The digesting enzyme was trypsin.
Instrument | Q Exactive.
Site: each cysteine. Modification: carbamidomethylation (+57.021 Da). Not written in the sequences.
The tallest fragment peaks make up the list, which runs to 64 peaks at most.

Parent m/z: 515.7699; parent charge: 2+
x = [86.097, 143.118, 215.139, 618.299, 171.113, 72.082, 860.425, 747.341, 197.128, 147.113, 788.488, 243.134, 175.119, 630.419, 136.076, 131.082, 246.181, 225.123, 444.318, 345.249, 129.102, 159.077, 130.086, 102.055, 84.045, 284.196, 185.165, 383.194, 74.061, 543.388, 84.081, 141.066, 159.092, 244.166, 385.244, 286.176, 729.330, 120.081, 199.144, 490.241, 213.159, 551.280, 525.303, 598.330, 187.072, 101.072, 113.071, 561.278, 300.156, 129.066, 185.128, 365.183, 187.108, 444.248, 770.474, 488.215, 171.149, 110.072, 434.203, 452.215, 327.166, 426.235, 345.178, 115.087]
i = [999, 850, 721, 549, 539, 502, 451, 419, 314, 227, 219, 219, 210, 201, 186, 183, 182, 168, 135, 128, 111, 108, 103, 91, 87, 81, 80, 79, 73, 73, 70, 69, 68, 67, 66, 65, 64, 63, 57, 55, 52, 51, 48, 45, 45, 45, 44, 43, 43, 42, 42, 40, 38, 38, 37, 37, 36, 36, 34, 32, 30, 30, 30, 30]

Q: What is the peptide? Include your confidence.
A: AVLEGAWER
Assignment confidence: firm

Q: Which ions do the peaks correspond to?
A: {"V immonium": 72.08, "E-H2O immonium": 84.05, "L/I immonium": 86.10, "int. GA-CO": 101.07, "E immonium": 102.06, "int. GA": 129.07, "a2+": 143.12, "int. EG-CO": 159.08, "W immonium": 159.09, "b2+": 171.11, "y1+": 175.12, "int. VL-CO": 185.17, "int. EG": 187.07, "int. VL": 213.16, "b3+": 284.20, "y3+": 490.24, "y4+": 561.28, "y5+": 618.30, "y6-H2O+": 729.33, "y6+": 747.34, "y7+": 860.43}
Another precursor seems to contribute: ELGTSVVVVK (2+), giving y1+ 147.11, b2+ 243.13, y2+ 246.18, b3+ 300.16, y3+ 345.25, y4+ 444.32, y5+ 543.39, y6+ 630.42, y8+ 788.49